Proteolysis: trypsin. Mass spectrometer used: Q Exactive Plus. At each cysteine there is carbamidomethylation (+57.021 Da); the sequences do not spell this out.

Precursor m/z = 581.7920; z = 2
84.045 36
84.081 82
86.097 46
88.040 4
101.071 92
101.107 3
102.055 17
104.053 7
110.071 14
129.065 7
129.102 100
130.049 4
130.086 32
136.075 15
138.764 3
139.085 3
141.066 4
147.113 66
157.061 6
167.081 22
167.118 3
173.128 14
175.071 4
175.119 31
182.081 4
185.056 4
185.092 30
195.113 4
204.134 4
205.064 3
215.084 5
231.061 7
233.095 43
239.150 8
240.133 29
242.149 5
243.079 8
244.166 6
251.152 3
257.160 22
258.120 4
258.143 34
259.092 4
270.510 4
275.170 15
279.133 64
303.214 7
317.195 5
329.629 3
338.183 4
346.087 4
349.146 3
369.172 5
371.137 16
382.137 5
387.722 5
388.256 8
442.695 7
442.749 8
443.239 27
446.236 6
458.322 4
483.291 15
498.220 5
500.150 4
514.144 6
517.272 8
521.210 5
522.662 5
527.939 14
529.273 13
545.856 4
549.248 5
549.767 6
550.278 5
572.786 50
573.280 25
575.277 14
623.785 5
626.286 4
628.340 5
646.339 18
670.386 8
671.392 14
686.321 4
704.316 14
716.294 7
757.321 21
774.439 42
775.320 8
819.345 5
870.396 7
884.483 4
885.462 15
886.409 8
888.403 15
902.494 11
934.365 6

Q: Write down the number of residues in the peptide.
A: Length: 9 residues.

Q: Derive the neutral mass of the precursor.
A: 1161.569 Da, which is the difference m/z − 1.00728 multiplied by 2.

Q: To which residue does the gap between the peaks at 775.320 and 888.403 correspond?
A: Delta = 113.083; match: leucine or isoleucine (L/I) (residue mass 113.084).

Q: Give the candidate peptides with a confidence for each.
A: EMQKEEIQK
P(correct): 99%

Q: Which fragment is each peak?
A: 84.045: E-H2O immonium, 84.081: K-NH3 immonium, 86.097: L/I immonium, 101.071: Q immonium, 101.107: K immonium, 102.055: a(1), 104.053: M immonium, 129.102: y(1)-H2O, 130.086: y(1)-NH3, 147.113: y(1), 233.095: a(2), 243.079: b(2)-H2O, 257.160: y(2)-H2O, 258.143: y(2)-NH3, 275.170: y(2), 371.137: b(3)-H2O, 387.722: y(6)++, 388.256: y(3), 442.749: y(7)-H2O++, 443.239: y(7)-NH3++, 517.272: y(8)++, 572.786: p-H2O++, 573.280: p-NH3++, 628.340: y(5)-H2O, 646.339: y(5), 757.321: b(6)-H2O, 774.439: y(6), 775.320: b(6), 870.396: b(7)-H2O, 884.483: y(7)-H2O, 885.462: y(7)-NH3, 888.403: b(7), 902.494: y(7)

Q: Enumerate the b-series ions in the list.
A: b6 and b7.

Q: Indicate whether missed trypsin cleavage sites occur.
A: 1: after K4.

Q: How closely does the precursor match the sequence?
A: Calculation gives m/z 581.7923, hence an error of -0.5 ppm.